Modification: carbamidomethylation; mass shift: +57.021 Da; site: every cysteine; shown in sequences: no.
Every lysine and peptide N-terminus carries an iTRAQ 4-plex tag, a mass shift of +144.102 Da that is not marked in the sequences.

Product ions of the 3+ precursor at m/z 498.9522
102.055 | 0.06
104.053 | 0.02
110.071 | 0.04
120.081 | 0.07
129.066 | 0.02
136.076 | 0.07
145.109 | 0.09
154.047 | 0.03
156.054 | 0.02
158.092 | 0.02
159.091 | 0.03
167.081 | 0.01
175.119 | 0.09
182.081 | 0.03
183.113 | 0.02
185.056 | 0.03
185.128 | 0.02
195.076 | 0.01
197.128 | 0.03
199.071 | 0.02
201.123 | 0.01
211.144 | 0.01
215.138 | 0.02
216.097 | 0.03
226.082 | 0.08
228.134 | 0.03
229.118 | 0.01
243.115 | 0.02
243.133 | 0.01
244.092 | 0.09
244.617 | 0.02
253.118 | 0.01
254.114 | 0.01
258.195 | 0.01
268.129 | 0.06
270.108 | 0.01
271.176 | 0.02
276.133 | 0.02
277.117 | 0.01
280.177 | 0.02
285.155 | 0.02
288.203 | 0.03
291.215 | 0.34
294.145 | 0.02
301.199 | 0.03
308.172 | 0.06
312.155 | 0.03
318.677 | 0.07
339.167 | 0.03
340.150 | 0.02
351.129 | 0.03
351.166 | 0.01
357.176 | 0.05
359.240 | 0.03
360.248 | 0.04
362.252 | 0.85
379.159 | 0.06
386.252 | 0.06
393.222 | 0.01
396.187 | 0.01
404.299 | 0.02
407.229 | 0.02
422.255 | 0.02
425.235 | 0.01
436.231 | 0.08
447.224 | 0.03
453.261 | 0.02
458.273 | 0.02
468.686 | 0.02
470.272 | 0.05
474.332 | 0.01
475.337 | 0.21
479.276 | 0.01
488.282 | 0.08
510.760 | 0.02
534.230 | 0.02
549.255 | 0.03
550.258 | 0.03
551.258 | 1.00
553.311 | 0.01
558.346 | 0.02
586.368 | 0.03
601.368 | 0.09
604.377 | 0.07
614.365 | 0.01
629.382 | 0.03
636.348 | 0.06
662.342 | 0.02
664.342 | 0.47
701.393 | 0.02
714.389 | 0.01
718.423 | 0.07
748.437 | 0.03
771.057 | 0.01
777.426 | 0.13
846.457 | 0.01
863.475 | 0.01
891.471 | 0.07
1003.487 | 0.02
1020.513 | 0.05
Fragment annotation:
  291.215 y1+
  362.252 y2+
  475.337 y3+
  604.377 y4+
  718.423 y5+
  308.172 b1+
  436.231 b2+
  551.258 b3+
  664.342 b4+
  777.426 b5+
  891.471 b6+
  1020.513 b7+
  586.368 y4-H2O+
  701.393 y5-NH3+
  534.230 b3-NH3+
  1003.487 b7-NH3+
  280.177 a1+
  636.348 a4+
  863.475 a6+
  185.128 IA internal
  201.123 DI-CO internal
  215.138 EI-CO internal
  216.097 QD-CO internal
  228.134 LN internal
  229.118 DI internal
  243.133 EI internal
  244.092 QD internal
  357.176 QDI internal
  102.055 E immonium
  136.076 Y immonium
  145.109 intact tag
Assignment: YQDILNEIAK, 0.99
Modifications: only the fixed ones; Formula: C62[13C]6H111N15[15N]2O20; Calculated mass: 1493.8333 Da; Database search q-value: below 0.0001; Order not fixed by the main ion series: none

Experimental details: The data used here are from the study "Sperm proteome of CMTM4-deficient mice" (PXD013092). This one is from Mus musculus. Conditions of this sample: material: sperm; itraq mix: Cmtm4 knockout and wild type. Enzymatic digestion was performed using trypsin. Instrument: Q Exactive.